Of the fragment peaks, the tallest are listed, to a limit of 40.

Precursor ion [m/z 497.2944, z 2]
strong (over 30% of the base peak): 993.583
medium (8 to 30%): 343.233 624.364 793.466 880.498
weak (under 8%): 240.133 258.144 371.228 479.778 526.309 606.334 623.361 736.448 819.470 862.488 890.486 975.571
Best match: LSGLPK[hydroxyisobutyryl]HR (85%); else other (15%)
Monoisotopic mass: 992.5767 Da | Error: -2.5 ppm | Backbone bonds with an ion: 6 of 7 | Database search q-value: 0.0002 | Taxon: Mus musculus | Neutral mass: 992.574 Da | Order not fixed by the main ion series: K6-H7
Peak labels:
| m/z | ion |
|---|---|
| 526.309 | y3 |
| 623.361 | y4 |
| 736.448 | y5 |
| 793.466 | y6 |
| 880.498 | y7 |
| 258.144 | b3 |
| 371.228 | b4 |
| 819.470 | b7 |
| 606.334 | y4-17 |
| 862.488 | y7-18 |
| 240.133 | b3-18 |
| 343.233 | a4 |
| 993.583 | precursor |

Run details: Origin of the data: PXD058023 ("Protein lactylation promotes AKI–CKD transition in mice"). The sample was taken from Mus musculus. Experimental condition: material: kidney. Protease for the digest: trypsin. Tandem mass spectra were obtained on timsTOF Pro. Multiply charged fragments may be listed at their singly charged m/z, since the data were charge-deconvoluted.